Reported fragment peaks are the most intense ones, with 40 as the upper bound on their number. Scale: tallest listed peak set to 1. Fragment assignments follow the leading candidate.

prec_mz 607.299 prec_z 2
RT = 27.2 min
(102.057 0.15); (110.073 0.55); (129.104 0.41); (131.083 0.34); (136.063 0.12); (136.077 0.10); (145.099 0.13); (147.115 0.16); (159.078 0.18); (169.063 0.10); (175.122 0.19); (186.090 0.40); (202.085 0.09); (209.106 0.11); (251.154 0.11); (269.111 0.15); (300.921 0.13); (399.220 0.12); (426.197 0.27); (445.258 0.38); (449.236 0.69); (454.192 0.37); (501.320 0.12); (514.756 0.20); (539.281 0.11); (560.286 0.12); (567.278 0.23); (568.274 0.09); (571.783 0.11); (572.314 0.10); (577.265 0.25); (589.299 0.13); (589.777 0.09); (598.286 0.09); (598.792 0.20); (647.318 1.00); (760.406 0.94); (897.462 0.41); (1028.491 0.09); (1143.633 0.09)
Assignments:
- 175.122: y1
- 445.258: y4
- 560.286: y5
- 647.318: y6
- 760.406: y7
- 897.462: y8
- 449.236: y8++
- 514.756: y9++
- 571.783: y10++
- 186.090: b2
- 454.192: b4
- 567.278: b5
- 169.063: b2-NH3
- 426.197: a4
- 539.281: a5
- 251.154: HL internal
- 269.111: MH internal
- 110.073: Imm-H
Match: ANMHLSDAQAR
Assignment confidence: confident
Molecular formula: C48H80N18O17S
Calculated monoisotopic mass: 1212.5670 Da
Matched intensity: 66%
Bonds covered: 8 of 10
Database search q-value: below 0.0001
Neutral mass: 1212.583 Da
Order taken from the database: A8-A10

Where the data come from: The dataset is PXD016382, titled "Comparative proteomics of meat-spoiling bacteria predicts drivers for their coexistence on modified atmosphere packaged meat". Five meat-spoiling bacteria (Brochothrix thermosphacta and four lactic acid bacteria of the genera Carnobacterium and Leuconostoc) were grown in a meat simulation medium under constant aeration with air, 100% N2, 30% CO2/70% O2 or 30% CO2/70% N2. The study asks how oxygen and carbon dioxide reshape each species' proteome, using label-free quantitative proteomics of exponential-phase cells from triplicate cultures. Proteolytic enzyme: trypsin. Run on Q Exactive HF-X, fragmented with HCD.